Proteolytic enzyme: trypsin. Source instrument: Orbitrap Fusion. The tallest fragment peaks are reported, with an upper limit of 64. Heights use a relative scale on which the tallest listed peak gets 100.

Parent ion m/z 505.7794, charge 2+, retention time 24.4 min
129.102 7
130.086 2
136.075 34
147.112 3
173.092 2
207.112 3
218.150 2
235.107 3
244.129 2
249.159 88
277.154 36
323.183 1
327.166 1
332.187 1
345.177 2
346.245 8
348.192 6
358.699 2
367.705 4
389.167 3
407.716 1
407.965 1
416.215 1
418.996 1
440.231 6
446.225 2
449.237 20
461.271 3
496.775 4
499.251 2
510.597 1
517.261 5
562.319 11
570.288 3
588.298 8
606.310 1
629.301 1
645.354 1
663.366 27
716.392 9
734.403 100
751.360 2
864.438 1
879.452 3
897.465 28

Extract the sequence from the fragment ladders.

At charge 2+, a precursor m/z of 505.7794 gives a neutral mass of 1009.544 Da.

y ladder (C-terminus first), start = water + proton (19.018):
y1 147.112: +128.094 = K
y2 218.150: +71.038 = A
y3 346.245: +128.095 = K
y4 461.271: +115.026 = D
y5 562.319: +101.048 = T
y6 663.366: +101.047 = T
y7 734.403: +71.037 = A
y8 897.465: +163.062 = Y
The last y ion falls 113.09 short of MH+, which corresponds to L/I

b ladder as read from the N-terminus, with a proton (1.007) as the base:
b2 277.154: +276.147 = a gap, perhaps L/I + Y
b3 348.192: +71.038 = A
b4 449.237: +101.045 = T
b(n) 864.438: +415.201 = a stretch of undetermined residues
The last b ion falls 128.10 short of MH+ minus water, which corresponds to K

Match: IYATTDKAK, calculated mass 1009.544 Da. Telling L from I takes more than these masses.

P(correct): 0.99
Annotated peaks:
mz,ion
147.112,y1
218.150,y2
346.245,y3
461.271,y4
562.319,y5
663.366,y6
332.187,y6++
734.403,y7
367.705,y7++
897.465,y8
277.154,b2
348.192,b3
449.237,b4
864.438,b8
129.102,y1-H2O
130.086,y1-NH3
645.354,y6-H2O
323.183,y6-H2O++
716.392,y7-H2O
358.699,y7-H2O++
879.452,y8-H2O
440.231,y8-H2O++
249.159,a2
496.775,p-H2O++
173.092,internal AT
207.112,internal YA-CO
235.107,internal YA
244.129,internal DK
327.166,internal TDK-H2O
345.177,internal TDK
389.167,internal ATTD
416.215,internal TDKA
446.225,internal TTDK
136.075,immonium Y